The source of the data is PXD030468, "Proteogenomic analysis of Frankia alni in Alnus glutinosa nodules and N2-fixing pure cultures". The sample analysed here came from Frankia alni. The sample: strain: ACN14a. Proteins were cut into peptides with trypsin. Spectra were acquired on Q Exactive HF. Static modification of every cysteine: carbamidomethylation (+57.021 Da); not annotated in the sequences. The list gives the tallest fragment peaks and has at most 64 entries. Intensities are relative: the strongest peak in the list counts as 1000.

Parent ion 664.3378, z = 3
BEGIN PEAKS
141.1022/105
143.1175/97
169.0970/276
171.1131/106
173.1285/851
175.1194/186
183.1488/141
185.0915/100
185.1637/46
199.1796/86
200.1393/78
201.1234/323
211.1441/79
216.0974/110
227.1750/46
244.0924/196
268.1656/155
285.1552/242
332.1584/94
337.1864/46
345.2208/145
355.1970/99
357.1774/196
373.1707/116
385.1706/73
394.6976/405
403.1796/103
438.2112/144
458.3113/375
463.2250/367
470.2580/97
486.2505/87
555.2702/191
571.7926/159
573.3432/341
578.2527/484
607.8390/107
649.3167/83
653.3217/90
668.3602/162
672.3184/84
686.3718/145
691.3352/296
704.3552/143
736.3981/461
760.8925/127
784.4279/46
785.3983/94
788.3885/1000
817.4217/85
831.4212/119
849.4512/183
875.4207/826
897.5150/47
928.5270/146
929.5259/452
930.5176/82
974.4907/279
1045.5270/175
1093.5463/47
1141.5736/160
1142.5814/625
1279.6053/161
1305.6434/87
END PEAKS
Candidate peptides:
1. SISDLGIYPAVSPLDSNSR [0.99]
Mods: none
Chemical formula: C86H139N23O31
Calculated monoisotopic mass: 1990.0007 Da
Explained intensity: 63%
Backbone bonds with an ion: 12 of 18
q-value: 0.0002
Neutral mass: 1989.992 Da
Interpreted peaks: {"175.1194": "y1", "463.2250": "y4", "578.2527": "y5", "691.3352": "y6", "788.3885": "y7", "394.6976": "y7++", "875.4207": "y8", "438.2112": "y8++", "974.4907": "y9", "1045.5270": "y10", "1142.5814": "y11", "571.7926": "y11++", "1305.6434": "y12", "653.3217": "y12++", "201.1234": "b2", "403.1796": "b4", "686.3718": "b7", "385.1706": "b4-H2O", "668.3602": "b7-H2O", "831.4212": "b8-H2O", "173.1285": "a2", "141.1022": "int. PA-CO", "143.1175": "int. LG-CO", "169.0970": "int. PA", "171.1131": "int. LG", "183.1488": "int. PL-CO", "185.0915": "int. SP", "211.1441": "int. PL", "268.1656": "int. PAV", "332.1584": "int. YPA", "355.1970": "int. PAVS", "373.1707": "int. SDLG"}